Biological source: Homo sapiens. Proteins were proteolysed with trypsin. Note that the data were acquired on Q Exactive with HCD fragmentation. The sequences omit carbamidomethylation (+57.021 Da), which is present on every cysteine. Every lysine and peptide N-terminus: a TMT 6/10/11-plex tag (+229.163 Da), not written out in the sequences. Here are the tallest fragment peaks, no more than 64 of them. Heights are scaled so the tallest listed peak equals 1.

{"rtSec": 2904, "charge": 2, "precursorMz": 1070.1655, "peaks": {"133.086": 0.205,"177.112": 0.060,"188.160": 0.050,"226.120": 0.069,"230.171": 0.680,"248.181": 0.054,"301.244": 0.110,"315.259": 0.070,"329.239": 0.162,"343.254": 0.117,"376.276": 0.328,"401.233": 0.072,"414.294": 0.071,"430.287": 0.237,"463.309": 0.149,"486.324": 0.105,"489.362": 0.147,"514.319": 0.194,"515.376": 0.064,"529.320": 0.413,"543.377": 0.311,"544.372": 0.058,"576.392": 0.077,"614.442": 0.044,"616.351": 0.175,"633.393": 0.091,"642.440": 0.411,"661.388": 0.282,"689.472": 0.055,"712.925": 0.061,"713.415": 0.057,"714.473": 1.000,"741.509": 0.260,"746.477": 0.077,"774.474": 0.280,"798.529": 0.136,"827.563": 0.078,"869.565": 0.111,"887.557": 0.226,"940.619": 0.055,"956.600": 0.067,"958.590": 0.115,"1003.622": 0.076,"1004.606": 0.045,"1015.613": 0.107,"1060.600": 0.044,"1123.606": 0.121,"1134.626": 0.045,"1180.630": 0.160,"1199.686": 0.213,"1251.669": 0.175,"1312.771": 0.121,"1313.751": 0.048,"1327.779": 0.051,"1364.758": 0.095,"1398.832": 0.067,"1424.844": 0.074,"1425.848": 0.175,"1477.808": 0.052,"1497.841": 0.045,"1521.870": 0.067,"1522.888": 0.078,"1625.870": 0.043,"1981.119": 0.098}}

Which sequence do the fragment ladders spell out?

For precursor m/z 1070.1655 and charge 2+: neutral mass 2138.316 Da.

The y series goes from the C-terminus, and its starting value is water plus a proton (19.018):
y1 376.276: +357.258 = K(+229.16)
y2 489.362: +113.086 = L/I
y4 714.473: +225.111 = a gap consistent with P + Q
y5 827.563: +113.090 = L/I
Spacing between the final y ion and MH+: 1311.76 = a gap (residues unknown)

Reading the b ions from the N-terminus, with a proton (1.007) as the start:
b1 329.239: +328.232 = V with the terminal +229.16
b2 430.287: +101.048 = T
b3 543.377: +113.090 = L/I
b4 642.440: +99.063 = V
b5 741.509: +99.069 = V
b6 798.529: +57.020 = G
b7 869.565: +71.036 = A
b8 956.600: +87.035 = S
b10 1199.686: +243.086 = a gap consistent with D + Q, or E + N, or G + W
b11 1312.771: +113.085 = L/I
b12 1425.848: +113.077 = L/I

These singly charged ions give only part of the sequence: VTLVVGAS[243.086]LL[225.111]LK. Leu and Ile weigh the same, so both are written L.

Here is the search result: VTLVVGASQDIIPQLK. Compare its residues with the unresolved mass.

243.086 = QD (calculated 243.086)
225.111 = PQ (calculated 225.111)
Calculated mass 2138.308 Da; observed 2138.316 Da.

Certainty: 0.99
What each peak is:
376.276,y1 +K
489.362,y2 +L
714.473,y4 +PQ
827.563,y5 +I
329.239,b1 +V
430.287,b2 +T
543.377,b3 +L
642.440,b4 +V
741.509,b5 +V
798.529,b6 +G
869.565,b7 +A
956.600,b8 +S
1199.686,b10 +QD
1312.771,b11 +I
1425.848,b12 +I
301.244,a1
515.376,a3
614.442,a4
226.120,internal PQ
230.171,intact tag